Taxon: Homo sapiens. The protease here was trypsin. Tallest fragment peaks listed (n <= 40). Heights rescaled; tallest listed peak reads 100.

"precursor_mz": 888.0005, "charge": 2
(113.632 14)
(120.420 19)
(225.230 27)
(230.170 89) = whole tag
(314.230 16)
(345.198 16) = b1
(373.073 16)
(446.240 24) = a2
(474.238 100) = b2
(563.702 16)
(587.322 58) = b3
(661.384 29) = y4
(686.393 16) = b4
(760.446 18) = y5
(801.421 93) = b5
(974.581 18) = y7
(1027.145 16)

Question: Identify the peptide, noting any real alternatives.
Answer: (+229.16)-DQ(+0.98)IVDLTVGNNK(+229.16)
How sure: 99%

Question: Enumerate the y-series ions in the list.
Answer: y4, y5 and y7.

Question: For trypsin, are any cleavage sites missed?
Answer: Zero missed sites.

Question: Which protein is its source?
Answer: Keratin, type I cytoskeletal 9 (KRT9, P35527), residues 213 to 224.